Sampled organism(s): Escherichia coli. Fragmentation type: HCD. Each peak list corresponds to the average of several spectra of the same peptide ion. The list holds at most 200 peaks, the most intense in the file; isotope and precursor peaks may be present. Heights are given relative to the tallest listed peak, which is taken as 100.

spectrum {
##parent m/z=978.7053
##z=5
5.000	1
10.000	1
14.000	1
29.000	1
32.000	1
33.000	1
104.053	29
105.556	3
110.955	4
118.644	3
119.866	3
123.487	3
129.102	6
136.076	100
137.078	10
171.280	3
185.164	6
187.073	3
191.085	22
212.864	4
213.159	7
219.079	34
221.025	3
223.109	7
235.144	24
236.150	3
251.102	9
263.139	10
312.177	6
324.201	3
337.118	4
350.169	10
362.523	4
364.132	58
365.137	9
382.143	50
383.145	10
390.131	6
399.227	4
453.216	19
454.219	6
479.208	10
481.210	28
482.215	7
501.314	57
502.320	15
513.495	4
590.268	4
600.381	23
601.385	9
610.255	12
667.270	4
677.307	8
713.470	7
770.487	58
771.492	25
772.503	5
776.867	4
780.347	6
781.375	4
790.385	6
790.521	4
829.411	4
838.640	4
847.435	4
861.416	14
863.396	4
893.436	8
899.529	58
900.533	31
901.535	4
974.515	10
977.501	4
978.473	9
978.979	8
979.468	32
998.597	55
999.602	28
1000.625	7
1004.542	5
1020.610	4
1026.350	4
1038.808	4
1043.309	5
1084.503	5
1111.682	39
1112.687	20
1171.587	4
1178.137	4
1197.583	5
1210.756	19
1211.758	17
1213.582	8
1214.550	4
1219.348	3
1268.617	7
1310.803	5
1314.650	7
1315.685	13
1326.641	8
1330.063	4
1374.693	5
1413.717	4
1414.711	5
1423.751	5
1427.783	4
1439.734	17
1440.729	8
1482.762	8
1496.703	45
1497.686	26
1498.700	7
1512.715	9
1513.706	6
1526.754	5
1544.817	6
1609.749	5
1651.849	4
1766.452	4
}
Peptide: STPIINPPQSAILGMHAIKDRPMAVN(deam)GQVEILPMMYLALSYDHR, fair, 70%; else STPIIN(deam)PPQSAILGMHAIKDRPMAVNGQVEILPMMYLALSYDHR, speculative, 20%
Protein: Dihydrolipoyllysine-residue succinyltransferase component of 2-oxoglutarate dehydrogenase complex (sucB, P0AFG6)
Location: 334-377
Taxon: Escherichia coli
Peak annotations for the first candidate: 312.177: y2; 590.268: y4; 677.307: y5; 790.385: y6; 861.416: y7; 974.515: y8; 1268.617: y10; 1496.703: y12; 1609.749: y13; 1314.650: y35(3+); 399.227: b4; 829.411: b16(2+); 847.435: b24(3+); 1526.754: b42(3+); 1315.685: b13-NH3; 479.208: internal LSYD; 104.053: Imm-M; 136.076: Imm-Y; 137.078: Imm-Y M+1; 1497.686: y12 M+1; 1498.700: y12 M+2